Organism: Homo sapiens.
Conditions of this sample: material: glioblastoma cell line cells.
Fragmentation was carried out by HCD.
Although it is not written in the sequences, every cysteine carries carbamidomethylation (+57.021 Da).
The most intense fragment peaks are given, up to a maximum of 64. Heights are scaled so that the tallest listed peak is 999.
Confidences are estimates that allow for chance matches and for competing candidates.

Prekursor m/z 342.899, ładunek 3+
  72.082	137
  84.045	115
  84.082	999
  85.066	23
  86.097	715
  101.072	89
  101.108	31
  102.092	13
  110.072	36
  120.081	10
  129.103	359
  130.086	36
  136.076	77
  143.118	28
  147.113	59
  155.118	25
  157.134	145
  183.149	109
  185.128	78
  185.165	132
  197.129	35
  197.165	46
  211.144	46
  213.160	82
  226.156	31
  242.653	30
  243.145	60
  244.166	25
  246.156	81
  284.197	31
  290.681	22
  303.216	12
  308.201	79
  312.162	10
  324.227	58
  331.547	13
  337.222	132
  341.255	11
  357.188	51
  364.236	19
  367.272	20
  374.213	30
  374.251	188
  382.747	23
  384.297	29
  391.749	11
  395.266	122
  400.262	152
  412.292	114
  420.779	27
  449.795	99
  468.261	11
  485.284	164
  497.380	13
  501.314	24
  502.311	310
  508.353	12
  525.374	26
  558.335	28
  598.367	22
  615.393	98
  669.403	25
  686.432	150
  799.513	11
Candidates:
1. KVLAIQARK, 50%
2. KVLALQARK, 50%
Measured neutral mass: 1025.675 Da
Matched peaks under the best match: 147.113 y1; 303.216 y2; 374.251 y3; 502.311 y4; 615.393 y5; 308.201 y5 2+; 686.432 y6; 799.513 y7; 400.262 y7 2+; 449.795 y8 2+; 341.255 b3; 412.292 b4; 525.374 b5; 129.103 y1-H2O; 130.086 y1-NH3; 485.284 y4-NH3; 243.145 y4-NH3 2+; 598.367 y5-NH3; 669.403 y6-NH3; 391.749 y7-NH3 2+; 211.144 b2-NH3; 324.227 b3-NH3; 395.266 b4-NH3; 508.353 b5-NH3; 101.108 a1; 384.297 a4; 497.380 a5; 337.222 precursor-NH3 3+; 157.134 internal LA-CO; 185.128 internal LA; 185.165 internal VL-CO; 213.160 internal VL; 284.197 internal VLA; 72.082 imm(V); 84.045 imm(Q-NH3); 84.082 imm(K-NH3); 86.097 imm(L/I); 101.072 imm(Q)